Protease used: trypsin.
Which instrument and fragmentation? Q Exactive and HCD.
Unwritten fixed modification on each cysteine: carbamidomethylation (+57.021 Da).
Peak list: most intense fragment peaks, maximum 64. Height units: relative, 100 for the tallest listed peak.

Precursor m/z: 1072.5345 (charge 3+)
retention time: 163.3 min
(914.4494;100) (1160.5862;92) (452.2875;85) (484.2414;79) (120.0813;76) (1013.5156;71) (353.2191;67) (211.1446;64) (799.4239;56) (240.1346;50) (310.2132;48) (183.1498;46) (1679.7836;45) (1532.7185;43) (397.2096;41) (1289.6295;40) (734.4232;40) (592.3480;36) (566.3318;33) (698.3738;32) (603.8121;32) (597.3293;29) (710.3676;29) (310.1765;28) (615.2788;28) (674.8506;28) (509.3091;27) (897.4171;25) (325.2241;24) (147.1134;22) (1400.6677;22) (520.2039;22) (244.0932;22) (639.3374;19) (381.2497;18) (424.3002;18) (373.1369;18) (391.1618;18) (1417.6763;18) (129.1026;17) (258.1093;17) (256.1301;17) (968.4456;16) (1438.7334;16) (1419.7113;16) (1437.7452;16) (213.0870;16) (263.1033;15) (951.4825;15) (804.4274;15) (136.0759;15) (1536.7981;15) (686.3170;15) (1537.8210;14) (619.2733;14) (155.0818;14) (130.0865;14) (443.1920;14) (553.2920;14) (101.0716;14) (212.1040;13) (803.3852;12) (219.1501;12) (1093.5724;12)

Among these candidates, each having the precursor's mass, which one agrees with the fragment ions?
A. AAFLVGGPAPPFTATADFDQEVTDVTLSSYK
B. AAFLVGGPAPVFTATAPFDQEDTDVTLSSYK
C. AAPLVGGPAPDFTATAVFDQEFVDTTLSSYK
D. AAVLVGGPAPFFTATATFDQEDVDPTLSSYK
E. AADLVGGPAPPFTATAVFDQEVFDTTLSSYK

It's C: AAPLVGGPAPDFTATAVFDQEFVDTTLSSYK.

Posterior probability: 0.99
Ions assigned: 101.07 (imm. Q) | 120.08 (imm. F) | 129.10 (y1-H2O) | 130.09 (y1-NH3) | 136.08 (imm. Y) | 147.11 (y1) | 155.08 (GP internal) | 183.15 (PL-CO internal) | 211.14 (PL internal) | 212.10 (GGP internal) | 213.09 (PD internal) | 240.13 (b3) | 244.09 (DQ internal) | 258.11 (QE internal) | 263.10 (DF internal) | 310.18 (y2) | 310.21 (PLV internal) | 325.22 (a4) | 353.22 (b4) | 373.14 (DQE internal) | 381.25 (APLV internal) | 391.16 (FDQ internal) | 397.21 (y3) | 452.29 (b5) | 484.24 (y4) | 509.31 (b6) | 520.20 (FDQE internal) | 566.33 (b7) | 597.33 (y5) | 698.37 (y6) | 734.42 (b9) | 799.42 (y7) | 897.42 (y8-NH3) | 914.45 (y8) | 1013.52 (y9) | 1093.57 (b12) | 1160.59 (y10) | 1289.63 (y11) | 1400.67 (y12-NH3) | 1417.68 (y12) | 1437.75 (b16) | 1532.72 (y13) | 1536.80 (b17) | 1679.78 (y14)